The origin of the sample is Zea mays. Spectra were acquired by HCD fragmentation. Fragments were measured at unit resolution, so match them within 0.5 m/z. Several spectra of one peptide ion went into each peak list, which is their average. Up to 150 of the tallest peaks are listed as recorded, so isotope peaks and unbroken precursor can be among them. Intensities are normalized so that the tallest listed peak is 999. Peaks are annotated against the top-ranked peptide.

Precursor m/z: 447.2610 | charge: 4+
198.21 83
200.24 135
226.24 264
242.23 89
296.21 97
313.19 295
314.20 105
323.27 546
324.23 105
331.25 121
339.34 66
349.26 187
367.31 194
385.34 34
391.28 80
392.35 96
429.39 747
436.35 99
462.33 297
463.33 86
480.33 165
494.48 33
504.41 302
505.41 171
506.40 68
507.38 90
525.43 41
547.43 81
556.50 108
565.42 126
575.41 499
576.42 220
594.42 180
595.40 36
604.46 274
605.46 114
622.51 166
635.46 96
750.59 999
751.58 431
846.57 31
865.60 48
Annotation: 200.24: y2-18, 331.25: y3, 494.48: a5, 504.41: b5-18, 556.50: y5, 565.42: a6, 575.41: b6-18, 576.42: b6-18+i, 635.46: y6-18, 750.59: y7, 751.58: y7+i, 865.60: y8
Top hit: AHLLSALQSDPPKPIAK
Probability correct: 0.90
Competing matches: n/a
Modified residues: none | Chemical formula: C81H136N22O23 | Calculated monoisotopic mass: 1785.0149 Da | Matched intensity: 39% | Order not fixed by the main ion series: A1-S9, K13-P14, I15-K17